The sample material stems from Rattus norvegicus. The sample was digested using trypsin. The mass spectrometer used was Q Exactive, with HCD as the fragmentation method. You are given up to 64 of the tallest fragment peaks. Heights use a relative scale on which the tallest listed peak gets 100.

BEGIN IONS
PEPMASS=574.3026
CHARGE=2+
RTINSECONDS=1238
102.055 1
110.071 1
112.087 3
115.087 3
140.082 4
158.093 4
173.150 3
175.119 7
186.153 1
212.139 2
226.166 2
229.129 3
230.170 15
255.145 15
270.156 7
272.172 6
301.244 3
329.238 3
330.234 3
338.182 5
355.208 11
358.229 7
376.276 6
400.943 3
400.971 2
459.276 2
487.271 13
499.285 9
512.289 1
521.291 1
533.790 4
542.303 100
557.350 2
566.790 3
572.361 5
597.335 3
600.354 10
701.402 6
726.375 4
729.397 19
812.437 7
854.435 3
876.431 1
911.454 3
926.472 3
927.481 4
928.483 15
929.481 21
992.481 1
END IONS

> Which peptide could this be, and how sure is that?
[+229.1629]-QEIEM[+15.9949]PR
Estimated probability: 99%

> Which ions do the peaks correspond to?
- 102.055: imm E
- 112.087: imm R-17
- 158.093: y1-17
- 175.119: y1
- 230.170: whole tag
- 255.145: y2-17
- 272.172: y2
- 330.234: a1
- 355.208: y3-64
- 358.229: b1
- 459.276: a2
- 487.271: b2
- 542.303: parent-64^2
- 572.361: a3
- 597.335: y5-64
- 600.354: b3
- 701.402: a4
- 726.375: y6-64
- 729.397: b4
- 812.437: b5-64
- 876.431: b5